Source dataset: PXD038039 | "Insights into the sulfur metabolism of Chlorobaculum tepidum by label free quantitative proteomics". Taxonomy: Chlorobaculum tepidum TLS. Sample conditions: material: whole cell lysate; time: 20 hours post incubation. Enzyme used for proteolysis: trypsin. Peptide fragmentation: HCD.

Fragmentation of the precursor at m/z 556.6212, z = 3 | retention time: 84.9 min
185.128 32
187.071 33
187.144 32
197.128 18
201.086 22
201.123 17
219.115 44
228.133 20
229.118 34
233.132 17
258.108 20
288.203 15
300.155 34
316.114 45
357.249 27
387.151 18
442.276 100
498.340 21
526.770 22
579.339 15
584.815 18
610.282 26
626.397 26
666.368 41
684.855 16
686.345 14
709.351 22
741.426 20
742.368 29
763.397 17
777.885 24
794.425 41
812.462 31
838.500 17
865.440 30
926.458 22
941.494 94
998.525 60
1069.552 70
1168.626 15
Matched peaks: y2 +IR at 288.203, y4 +PG at 442.276, y5 +H at 579.339, y6 +S at 666.368, y7 +Q at 794.425, y8 +F at 941.494, y9 +Q at 1069.552, y10 +V at 1168.626, y10(2+) at 584.815, y12(2+) +AE at 684.855, y13(2+) +D at 742.368, y14(2+) +A at 777.885, b2 +IA at 185.128, b3 +D at 300.155, y9-17(2+) at 526.770, b7-18 at 709.351, internal AD at 187.071, internal AE at 201.086, internal EV-28 at 201.123, internal VQ at 228.133, internal EV at 229.118, internal ADA at 258.108, internal DAE at 316.114, internal ADAE at 387.151
Putative IDs: {"IADAEVQFQSHPGIR": "99%"}
Modified residues: none
Precursor mass error: -0.6 ppm
Matched intensity: 65%
Cleavages seen: 11 of 14
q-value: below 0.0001
Measured neutral mass: 1666.842 Da